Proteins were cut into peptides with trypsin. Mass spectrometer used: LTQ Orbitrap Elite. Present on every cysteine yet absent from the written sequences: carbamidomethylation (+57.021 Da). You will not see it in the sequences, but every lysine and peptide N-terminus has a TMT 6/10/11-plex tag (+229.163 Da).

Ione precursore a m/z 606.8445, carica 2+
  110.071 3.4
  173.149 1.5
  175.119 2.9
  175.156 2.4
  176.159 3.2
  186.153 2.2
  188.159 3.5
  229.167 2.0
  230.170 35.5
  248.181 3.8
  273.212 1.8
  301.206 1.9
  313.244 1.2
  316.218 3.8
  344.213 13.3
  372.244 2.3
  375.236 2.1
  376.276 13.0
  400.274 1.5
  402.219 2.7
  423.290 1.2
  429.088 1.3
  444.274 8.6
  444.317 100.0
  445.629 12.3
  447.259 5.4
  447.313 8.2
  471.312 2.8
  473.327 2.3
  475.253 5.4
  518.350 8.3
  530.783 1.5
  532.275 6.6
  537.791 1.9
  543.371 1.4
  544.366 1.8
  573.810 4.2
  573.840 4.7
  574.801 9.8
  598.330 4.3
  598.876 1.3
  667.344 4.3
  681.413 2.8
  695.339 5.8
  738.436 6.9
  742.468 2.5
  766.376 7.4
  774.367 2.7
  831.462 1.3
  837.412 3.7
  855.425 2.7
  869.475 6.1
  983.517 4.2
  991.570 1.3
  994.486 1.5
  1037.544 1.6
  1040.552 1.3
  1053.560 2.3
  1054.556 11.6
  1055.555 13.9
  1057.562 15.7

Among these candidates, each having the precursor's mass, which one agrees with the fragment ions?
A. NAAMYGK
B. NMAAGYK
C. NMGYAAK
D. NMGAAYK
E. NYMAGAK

(C)

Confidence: 99%
Peak labels: cleaved tag = 230.170, a1 = 316.218, b1 = 344.213, y1 = 376.276, a2 = 447.259, y2 = 447.313, b2 = 475.253, y3 = 518.350, b3 = 532.275, precursor-NH3²⁺ = 598.330, a4 = 667.344, y4 = 681.413, b4 = 695.339, y5 = 738.436, b5 = 766.376, b6 = 837.412, y6 = 869.475